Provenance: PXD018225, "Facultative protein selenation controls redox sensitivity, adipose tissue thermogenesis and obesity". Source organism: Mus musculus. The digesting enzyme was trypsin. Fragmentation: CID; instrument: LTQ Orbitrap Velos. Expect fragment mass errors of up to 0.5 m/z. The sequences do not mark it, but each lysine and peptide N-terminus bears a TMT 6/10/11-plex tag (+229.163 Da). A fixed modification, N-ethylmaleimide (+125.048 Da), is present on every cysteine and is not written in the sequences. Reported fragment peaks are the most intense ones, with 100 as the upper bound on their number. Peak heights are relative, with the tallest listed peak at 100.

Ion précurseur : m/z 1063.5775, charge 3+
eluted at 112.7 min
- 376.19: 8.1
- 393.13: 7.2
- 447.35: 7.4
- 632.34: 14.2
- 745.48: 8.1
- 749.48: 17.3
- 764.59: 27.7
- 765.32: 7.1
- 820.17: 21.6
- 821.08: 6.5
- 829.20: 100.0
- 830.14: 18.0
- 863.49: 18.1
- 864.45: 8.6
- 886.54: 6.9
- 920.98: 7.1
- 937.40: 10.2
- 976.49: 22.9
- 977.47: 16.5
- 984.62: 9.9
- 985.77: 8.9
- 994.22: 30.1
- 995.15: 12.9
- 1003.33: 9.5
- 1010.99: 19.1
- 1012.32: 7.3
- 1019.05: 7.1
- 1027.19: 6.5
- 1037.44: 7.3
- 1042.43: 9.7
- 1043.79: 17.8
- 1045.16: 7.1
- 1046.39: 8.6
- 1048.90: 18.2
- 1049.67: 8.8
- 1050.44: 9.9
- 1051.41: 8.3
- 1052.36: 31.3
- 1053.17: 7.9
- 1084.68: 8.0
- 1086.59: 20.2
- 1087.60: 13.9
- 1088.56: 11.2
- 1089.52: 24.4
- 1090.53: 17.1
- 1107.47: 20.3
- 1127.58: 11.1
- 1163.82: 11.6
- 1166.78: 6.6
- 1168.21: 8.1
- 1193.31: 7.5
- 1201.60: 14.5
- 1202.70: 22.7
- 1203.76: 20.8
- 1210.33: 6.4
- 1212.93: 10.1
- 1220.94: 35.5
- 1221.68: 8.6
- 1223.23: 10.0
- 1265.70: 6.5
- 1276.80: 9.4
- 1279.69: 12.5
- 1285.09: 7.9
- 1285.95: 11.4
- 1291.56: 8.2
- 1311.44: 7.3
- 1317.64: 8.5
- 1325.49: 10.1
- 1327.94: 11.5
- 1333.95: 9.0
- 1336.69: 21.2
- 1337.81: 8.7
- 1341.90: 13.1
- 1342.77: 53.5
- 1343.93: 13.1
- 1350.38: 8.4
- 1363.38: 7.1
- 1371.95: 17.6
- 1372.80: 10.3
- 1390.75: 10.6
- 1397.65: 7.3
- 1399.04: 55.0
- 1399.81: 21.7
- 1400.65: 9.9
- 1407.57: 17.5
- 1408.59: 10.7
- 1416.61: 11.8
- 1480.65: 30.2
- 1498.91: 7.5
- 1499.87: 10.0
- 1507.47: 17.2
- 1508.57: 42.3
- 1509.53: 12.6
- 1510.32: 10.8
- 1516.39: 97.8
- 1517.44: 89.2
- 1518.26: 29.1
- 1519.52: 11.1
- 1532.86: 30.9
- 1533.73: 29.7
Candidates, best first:
1) YINENLIINTDELGRDCLINAAK [0.99]
Mods: only the fixed ones; Matched intensity: 39%; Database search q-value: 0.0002; Residues whose order the peaks leave open: I2-N3, N9-T10, L13-R15, C17-L18, N20-A21
Identified fragments: 376.19 is y1 | 447.35 is y2 | 632.34 is y4 | 745.48 is y5 | 1086.59 is y7 | 1201.60 is y8 | 764.59 is y11^2 | 829.20 is y12^2 | 886.54 is y13^2 | 994.22 is y15^2 | 1050.44 is y16^2 | 1163.82 is y18^2 | 1220.94 is y19^2 | 1285.09 is y20^2 | 1399.04 is y22^2 | 393.13 is b1 | 749.48 is b4 | 863.49 is b5 | 976.49 is b6 | 1089.52 is b7 | 1202.70 is b8 | 1532.86 is b11 | 1052.36 is b16^2 | 1371.95 is b21^2 | 1397.65 is y10-17 | 864.45 is b5 iso1 | 977.47 is b6 iso1 | 1087.60 is y7 iso1 | 1090.53 is b7 iso1 | 1203.76 is b8 iso1 | 1533.73 is b11 iso1